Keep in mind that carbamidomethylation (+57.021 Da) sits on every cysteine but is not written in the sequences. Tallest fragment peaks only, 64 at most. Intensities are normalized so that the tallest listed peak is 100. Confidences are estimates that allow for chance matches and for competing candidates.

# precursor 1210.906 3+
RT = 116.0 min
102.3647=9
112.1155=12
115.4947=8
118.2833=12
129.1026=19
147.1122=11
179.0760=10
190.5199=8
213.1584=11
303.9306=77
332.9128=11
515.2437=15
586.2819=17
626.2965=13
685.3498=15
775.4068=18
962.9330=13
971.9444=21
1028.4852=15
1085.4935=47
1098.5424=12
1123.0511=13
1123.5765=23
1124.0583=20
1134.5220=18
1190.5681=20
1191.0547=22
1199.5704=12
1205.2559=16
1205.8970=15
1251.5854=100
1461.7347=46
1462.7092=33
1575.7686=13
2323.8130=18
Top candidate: N(+0.98)GKDVAVSYYHFDLMNSINPLPGTWEEYLEK
Confidence: 85%
Elemental formula: C166H240N38O52S
Bonds covered: 8 of 30
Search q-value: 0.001
Protein: Sulfotransferase 1B1 (Sult1b1, Q9QWG7)
Protein's organism: Mus musculus
Measured neutral mass: 3629.696 Da
Residues the ladder does not order: N1-V5, S8-S17, P20-L21, P22-E30
Peaks accounted for:
129.1026: y1-H2O
147.1122: y1
515.2437: b5
586.2819: b6
626.2965: y10^2
685.3498: b7
962.9330: b17-H2O^2
971.9444: b17^2
1028.4852: b18^2
1085.4935: b19^2
1190.5681: b21^2
1251.5854: y10
1461.7347: y12
1575.7686: y13

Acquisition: organism=Mus musculus. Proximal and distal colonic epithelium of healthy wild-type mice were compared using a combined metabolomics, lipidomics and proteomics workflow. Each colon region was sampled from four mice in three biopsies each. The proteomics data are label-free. Recorded for this sample: genotype: wild type; health: healthy. For digestion, trypsin was used. The fragmentation method was HCD, and the measurements were made on Q Exactive HF-X.